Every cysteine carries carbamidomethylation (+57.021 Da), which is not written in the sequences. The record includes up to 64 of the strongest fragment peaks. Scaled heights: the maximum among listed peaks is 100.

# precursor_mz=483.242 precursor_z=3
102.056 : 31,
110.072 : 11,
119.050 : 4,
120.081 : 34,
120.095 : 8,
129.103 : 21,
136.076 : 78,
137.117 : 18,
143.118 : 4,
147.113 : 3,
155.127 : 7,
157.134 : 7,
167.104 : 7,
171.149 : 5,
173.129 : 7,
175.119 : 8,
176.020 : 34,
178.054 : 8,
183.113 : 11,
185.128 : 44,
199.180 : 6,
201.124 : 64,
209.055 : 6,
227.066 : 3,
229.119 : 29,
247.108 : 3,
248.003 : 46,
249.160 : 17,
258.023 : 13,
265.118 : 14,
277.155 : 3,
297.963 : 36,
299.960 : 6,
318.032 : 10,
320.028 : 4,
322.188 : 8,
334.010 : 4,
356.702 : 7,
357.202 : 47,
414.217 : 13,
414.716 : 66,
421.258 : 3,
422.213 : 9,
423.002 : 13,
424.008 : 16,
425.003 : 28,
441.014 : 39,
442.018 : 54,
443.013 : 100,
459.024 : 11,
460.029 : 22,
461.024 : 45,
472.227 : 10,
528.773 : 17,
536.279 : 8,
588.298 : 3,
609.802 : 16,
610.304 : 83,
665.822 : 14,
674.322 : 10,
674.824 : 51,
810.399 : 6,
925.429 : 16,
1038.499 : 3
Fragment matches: immonium E at 102.06, immonium F at 120.08, immonium Y at 136.08, y1 at 185.13, a2 at 201.12, b2 at 229.12, internal YL-28 at 249.16, internal YL at 277.16, y5^2 at 357.20, y6^2 at 414.72, y7^2 at 472.23, y8^2 at 528.77, y9^2 at 610.30, y10-18^2 at 665.82, y10^2 at 674.82
Ranked matches:
1. VEYLDDR[+10.0083]NTFR[+10.0083] (very high)
PTMs: a heavy SILAC label on R7 and a heavy SILAC label on R11 | Molecular formula: C50[13C]12H94N10[15N]8O21 | Monoisotopic mass: 1446.7006 Da | Explained intensity: 44% | Backbone bonds with an ion: 7 of 10 | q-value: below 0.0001 | Source protein: Cellular tumor antigen p53 (TP53, P04637) | Location: 203-213 | Measured neutral mass: 1446.704 Da

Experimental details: Conditions of this sample: organism: Homo sapiens; hepatitis C virus; strain: Huh7.5; material: cell lysate streptavidin pull-down; extract: biotinylated proteins, streptavidin enrichment, in-gel trypsin digest. The digest was prepared with trypsin. The instrument in this experiment was Q Exactive; ions were fragmented by HCD.